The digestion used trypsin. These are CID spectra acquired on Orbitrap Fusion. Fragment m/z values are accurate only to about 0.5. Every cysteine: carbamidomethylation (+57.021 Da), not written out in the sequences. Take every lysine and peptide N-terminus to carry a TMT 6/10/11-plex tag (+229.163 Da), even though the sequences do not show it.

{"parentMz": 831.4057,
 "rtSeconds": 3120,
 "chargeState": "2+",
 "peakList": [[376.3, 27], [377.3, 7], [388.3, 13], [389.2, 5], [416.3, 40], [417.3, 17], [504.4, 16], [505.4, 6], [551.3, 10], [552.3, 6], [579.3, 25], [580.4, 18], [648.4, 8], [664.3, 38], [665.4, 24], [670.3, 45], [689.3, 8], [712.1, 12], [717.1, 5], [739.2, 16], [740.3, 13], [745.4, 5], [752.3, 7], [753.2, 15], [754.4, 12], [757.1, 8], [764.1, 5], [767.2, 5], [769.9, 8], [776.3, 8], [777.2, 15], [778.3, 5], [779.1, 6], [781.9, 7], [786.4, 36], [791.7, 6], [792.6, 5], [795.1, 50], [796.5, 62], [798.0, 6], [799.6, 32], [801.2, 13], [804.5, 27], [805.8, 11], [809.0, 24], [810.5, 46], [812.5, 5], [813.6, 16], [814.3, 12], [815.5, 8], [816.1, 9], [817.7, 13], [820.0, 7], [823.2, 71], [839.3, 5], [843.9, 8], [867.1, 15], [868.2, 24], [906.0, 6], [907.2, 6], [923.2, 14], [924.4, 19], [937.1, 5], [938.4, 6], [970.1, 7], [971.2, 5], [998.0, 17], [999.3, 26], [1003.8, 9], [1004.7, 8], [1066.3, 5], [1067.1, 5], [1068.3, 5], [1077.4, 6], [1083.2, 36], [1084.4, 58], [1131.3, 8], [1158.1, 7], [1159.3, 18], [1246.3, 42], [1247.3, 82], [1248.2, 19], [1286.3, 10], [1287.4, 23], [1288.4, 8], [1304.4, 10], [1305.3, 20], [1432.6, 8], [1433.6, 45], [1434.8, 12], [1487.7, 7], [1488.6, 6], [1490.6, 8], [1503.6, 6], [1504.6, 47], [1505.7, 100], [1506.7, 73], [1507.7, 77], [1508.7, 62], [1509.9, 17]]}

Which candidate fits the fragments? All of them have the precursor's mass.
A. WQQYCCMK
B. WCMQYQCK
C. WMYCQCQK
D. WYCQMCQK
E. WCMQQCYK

D, that is, WYCQMCQK. Totals of matched b and y ions: 4 for A, 6 for B, 9 for C, 14 for D and 4 for E.

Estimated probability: 99%
Interpreted peaks:
823.2	parent-NH3++
795.1	y4+
1246.3	y7+
416.3	b1+
664.3	y3+
1083.2	y6+
376.3	y1+
579.3	b2+
504.4	y2+
739.2	b3+
867.1	b4+
923.2	y5+
388.3	a1+
551.3	a2+
1286.3	b7+
377.3	y1+ isotope
505.4	y2+ isotope
839.3	a4+